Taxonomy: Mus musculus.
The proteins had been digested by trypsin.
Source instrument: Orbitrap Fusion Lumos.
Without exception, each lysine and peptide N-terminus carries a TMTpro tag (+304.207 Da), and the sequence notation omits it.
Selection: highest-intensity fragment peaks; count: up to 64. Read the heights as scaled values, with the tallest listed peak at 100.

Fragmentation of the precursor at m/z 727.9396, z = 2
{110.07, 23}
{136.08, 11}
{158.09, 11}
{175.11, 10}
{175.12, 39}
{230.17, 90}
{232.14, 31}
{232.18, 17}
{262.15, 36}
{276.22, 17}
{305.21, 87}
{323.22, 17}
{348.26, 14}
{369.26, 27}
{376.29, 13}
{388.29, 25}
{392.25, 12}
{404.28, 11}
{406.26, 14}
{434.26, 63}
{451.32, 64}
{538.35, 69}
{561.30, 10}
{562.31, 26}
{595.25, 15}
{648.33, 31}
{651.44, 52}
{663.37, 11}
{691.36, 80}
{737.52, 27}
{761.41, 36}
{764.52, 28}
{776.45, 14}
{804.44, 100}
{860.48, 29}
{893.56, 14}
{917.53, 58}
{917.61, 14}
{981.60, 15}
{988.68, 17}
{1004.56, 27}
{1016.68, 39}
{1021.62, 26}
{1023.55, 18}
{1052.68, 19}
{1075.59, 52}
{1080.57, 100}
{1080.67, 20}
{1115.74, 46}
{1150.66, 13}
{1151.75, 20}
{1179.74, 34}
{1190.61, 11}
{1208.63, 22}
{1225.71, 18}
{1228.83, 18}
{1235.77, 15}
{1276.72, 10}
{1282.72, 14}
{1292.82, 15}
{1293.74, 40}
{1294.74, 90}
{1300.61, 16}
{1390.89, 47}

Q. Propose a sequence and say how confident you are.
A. EQELLSK, 99%

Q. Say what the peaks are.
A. 305.21 is cleaved tag | 406.26 is a1 | 434.26 is b1 | 451.32 is y1 | 538.35 is y2 | 562.31 is b2 | 651.44 is y3 | 663.37 is a3 | 691.36 is b3 | 764.52 is y4 | 776.45 is a4 | 804.44 is b4 | 893.56 is y5 | 917.53 is b5 | 1004.56 is b6 | 1021.62 is y6

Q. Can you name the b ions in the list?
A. b1, b2, b3, b4, b5 and b6.

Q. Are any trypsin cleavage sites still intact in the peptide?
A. None.